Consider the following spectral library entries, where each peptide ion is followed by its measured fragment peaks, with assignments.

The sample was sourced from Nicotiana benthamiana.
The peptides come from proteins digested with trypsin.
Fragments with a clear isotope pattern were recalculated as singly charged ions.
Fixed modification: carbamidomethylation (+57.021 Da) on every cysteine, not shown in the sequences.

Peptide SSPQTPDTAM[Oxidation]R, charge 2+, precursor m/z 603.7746
• 101.0714,29 (imm. Q)
• 115.0868,125
• 129.0660,34
• 129.1024,68
• 147.0764,81 (a2)
• 175.0712,66 (b2)
• 175.1190,42 (y1)
• 198.1236,92 (int. PQ-CO)
• 213.0531,25
• 213.0595,128
• 226.1184,718 (int. PQ)
• 230.1136,25 (int. QT)
• 234.1447,33
• 254.1132,33 (b3-H2O)
• 283.1398,43
• 309.1552,70 (int. PQT-H2O)
• 310.1392,28
• 327.1660,494 (int. PQT)
• 395.1812,37 (y7-H2O++)
• 430.2409,53 (y4-CH4SO)
• 465.2092,27
• 475.7379,42
• 483.2194,38 (b5-H2O)
• 494.2388,137 (y4)
• 501.2302,30 (b5)
• 508.7308,24
• 539.2460,24 (int. PQTPD)
• 609.2658,29 (y5)
• 642.3201,349 (y6-CH4SO)
• 706.3187,1000 (y6)
• 743.3683,228 (y7-CH4SO)
• 789.3549,46 (y7-H2O)
• 807.3664,647 (y7)
• 871.4279,39 (y8-CH4SO)
• 918.3985,37 (y8-NH3)
• 935.4250,103 (y8)
• 968.4795,113 (y9-CH4SO)
• 997.4402,44
• 1014.4657,170 (y9-H2O)
• 1032.4772,544 (y9)
Probability: 0.99